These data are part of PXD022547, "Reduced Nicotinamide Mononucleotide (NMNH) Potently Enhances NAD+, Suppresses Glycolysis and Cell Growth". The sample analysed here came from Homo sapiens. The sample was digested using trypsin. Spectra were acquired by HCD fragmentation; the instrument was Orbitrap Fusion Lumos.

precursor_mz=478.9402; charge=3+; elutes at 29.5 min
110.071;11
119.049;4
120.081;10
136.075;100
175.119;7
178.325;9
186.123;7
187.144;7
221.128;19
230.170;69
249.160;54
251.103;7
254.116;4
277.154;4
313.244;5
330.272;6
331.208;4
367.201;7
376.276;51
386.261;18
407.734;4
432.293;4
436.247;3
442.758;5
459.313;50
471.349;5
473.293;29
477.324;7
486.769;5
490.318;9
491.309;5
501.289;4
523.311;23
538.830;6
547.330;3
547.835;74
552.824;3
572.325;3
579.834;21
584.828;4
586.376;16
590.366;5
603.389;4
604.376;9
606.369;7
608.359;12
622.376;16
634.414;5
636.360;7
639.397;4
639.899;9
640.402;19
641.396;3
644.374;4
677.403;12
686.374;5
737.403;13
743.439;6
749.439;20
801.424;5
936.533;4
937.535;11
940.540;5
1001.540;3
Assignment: YIK[TMT6plex]DYM[Oxidation]K[TMT6plex]
Assignment confidence: 0.98
Chemical formula: C61[13C]8H109N11[15N]2O17S | Precursor mass error: -0.5 ppm | Explained intensity: 60% | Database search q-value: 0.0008
Interpreted peaks: 376.28 -> y1 | 523.31 -> y2 | 686.37 -> y3 | 579.83 -> y5²⁺ | 277.15 -> b2 | 634.41 -> b3 | 749.44 -> b4 | 459.31 -> y2-CH4SO | 622.38 -> y3-CH4SO | 737.40 -> y4-CH4SO | 547.84 -> y5-CH4SO²⁺ | 249.16 -> a2 | 586.38 -> internal IK[TMT6plex]D | 636.36 -> internal K[TMT6plex]DY | 136.08 -> immonium Y | 230.17 -> intact tag